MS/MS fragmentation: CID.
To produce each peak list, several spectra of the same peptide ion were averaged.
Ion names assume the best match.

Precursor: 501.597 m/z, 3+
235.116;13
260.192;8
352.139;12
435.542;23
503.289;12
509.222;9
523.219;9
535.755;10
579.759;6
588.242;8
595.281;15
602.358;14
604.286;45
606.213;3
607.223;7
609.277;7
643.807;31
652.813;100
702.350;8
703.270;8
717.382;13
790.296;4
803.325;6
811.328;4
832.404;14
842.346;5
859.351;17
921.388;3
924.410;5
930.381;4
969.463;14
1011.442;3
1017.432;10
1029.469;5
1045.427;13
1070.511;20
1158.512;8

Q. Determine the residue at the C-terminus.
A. Lysine, symbol K.

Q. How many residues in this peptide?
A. 13 residues long.

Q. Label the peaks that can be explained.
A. internal PH = 235.116, y2 = 260.192, y11(3+) = 435.542, y4 = 503.289, y9(2+) = 535.755, internal PHTHD = 588.242, y10-H2O(2+) = 595.281, y5 = 602.358, y10(2+) = 604.286, y11-H2O(2+) = 643.807, y11(2+) = 652.813, y12(2+) = 702.350, internal PHTHDD = 703.270, y6 = 717.382, y7 = 832.404, y8 = 969.463, y9 = 1070.511

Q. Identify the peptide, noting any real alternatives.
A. VVPHTHDDVGWLK (firm)